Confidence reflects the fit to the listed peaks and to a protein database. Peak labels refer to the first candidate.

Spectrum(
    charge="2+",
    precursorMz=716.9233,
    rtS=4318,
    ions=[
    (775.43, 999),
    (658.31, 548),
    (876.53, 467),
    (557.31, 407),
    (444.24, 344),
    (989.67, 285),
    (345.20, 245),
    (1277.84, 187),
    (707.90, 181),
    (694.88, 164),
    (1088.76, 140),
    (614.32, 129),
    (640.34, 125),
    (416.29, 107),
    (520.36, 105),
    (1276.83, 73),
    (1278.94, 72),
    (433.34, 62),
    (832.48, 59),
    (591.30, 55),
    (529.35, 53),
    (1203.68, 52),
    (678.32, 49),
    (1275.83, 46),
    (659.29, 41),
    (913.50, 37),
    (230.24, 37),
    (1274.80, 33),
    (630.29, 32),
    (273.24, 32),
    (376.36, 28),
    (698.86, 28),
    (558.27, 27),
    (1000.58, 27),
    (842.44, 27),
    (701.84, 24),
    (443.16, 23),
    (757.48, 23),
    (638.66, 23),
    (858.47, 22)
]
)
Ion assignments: 345.20 (b1), 376.36 (y1), 416.29 (a2 or y2-NH3), 433.34 (y2), 444.24 (b2), 520.36 (y3), 529.35 (a3), 557.31 (b3), 558.27 (b3 13C), 591.30 (y4), 630.29 (a4), 640.34 (b4-H2O), 658.31 (b4), 659.29 (b4 13C), 678.32 (y5), 707.90 (prec-H2O²⁺), 757.48 (y6-H2O), 775.43 (y6), 842.44 (b6), 858.47 (y7-H2O), 876.53 (y7), 913.50 (b7), 989.67 (y8), 1000.58 (b8), 1088.76 (y9)
Best match: (+229.16)-DVITPSASGK(+229.16)
Estimated probability: 99%
Mods: a TMT 6/10/11-plex tag on the N-terminus and a TMT 6/10/11-plex tag on K10
Calculated monoisotopic mass: 1431.8339 Da
Precursor mass error: -1.3 ppm
Matched intensity: 82%
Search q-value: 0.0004
Measured neutral mass: 1431.832 Da

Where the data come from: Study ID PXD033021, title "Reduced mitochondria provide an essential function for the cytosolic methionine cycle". This one is from Paratrimastix pyriformis. Sample details: material: cells; tmt channels: differential centrifugation subcellular fractions (LOPIT). Protease for the digest: trypsin. Which instrument and fragmentation? Orbitrap Fusion and CID. MS2 resolution: low (0.5 m/z tolerance).